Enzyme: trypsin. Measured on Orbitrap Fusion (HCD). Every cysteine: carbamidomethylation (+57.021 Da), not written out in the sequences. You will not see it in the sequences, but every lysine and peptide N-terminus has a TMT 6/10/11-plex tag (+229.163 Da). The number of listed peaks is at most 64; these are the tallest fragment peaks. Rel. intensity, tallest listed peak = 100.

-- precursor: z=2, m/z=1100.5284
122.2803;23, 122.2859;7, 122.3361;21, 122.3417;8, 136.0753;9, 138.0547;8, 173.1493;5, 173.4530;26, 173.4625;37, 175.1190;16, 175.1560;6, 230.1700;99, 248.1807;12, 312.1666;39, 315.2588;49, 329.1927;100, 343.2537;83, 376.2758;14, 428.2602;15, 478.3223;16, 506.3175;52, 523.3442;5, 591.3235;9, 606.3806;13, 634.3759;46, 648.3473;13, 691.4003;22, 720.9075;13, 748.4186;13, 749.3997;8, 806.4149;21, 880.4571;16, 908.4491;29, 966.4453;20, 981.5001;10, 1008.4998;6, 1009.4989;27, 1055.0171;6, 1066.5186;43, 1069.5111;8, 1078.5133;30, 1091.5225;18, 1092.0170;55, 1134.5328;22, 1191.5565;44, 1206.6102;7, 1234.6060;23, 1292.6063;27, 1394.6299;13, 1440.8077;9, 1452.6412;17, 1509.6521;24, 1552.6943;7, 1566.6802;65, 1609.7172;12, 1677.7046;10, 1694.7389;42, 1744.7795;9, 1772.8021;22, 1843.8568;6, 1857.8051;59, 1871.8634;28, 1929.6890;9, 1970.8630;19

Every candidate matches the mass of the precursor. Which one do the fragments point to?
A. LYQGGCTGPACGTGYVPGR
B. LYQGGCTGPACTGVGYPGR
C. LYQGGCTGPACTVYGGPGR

Pick A, LYQGGCTGPACGTGYVPGR. Matched b and y ion counts: 30 for A, 25 for B and 23 for C.

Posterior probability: 0.99
Peak assignments: [(175.1190, "y1"), (329.1927, "y3"), (428.2602, "y4"), (591.3235, "y5"), (648.3473, "y6"), (749.3997, "y7"), (806.4149, "y8"), (966.4453, "y9"), (1134.5328, "y11"), (1191.5565, "y12"), (1292.6063, "y13"), (1452.6412, "y14"), (1509.6521, "y15"), (1566.6802, "y16"), (1694.7389, "y17"), (1857.8051, "y18"), (343.2537, "b1"), (506.3175, "b2"), (634.3759, "b3"), (691.4003, "b4"), (748.4186, "b5"), (908.4491, "b6"), (1009.4989, "b7"), (1066.5186, "b8"), (1234.6060, "b10"), (1394.6299, "b11"), (1552.6943, "b13"), (1609.7172, "b14"), (1772.8021, "b15"), (1871.8634, "b16"), (312.1666, "y3-NH3"), (1677.7046, "y17-NH3"), (315.2588, "a1"), (478.3223, "a2"), (606.3806, "a3"), (880.4571, "a6"), (981.5001, "a7"), (1206.6102, "a10"), (1843.8568, "a16"), (1091.5225, "precursor-H2O(2+)"), (1092.0170, "precursor-NH3(2+)"), (136.0753, "imm Y"), (230.1700, "intact tag")]